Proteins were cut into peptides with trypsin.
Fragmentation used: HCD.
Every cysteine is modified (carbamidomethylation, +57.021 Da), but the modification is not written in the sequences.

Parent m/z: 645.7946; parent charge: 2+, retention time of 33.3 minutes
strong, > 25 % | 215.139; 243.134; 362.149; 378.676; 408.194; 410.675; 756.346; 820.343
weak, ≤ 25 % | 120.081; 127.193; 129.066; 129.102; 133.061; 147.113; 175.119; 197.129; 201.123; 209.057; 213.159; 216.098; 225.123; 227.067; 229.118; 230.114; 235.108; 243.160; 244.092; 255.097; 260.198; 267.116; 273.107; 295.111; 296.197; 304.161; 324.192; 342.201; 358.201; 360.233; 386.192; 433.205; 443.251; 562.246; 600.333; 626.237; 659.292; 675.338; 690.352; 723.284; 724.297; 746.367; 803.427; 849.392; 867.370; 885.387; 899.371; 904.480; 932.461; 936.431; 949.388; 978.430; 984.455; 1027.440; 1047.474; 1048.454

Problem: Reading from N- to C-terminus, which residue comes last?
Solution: R, arginine.

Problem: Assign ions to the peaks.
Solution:
y1 +R	175.12
y5	626.24
y6 +P	723.28
y6^2	362.15
y7 +P	820.34
y7^2	410.68
y8 +E	949.39
y9 +V	1048.45
b2 +EL	243.13
b3 +V	342.20
y6-CH4SO	659.29
y7-CH4SO	756.35
y7-CH4SO^2	378.68
y8-CH4SO	885.39
y9-CH4SO	984.46
b2-H2O	225.12
b3-H2O	324.19
a2	215.14
VE-CO internal	201.12
LV internal	213.16
VE internal	229.12

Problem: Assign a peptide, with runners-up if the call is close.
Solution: ELVEPPGCSM[+15.9949]R
Posterior probability: 0.95
Lower-ranked matches: -

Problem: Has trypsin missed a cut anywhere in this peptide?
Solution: None present.

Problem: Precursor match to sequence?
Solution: Since the calculated m/z is 645.7945, the error works out to +0.2 ppm.

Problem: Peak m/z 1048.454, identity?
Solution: The peak at m/z 1048.454 comes from y9, that is, the last 9 residues (VEPPGCSMR), charge 1+.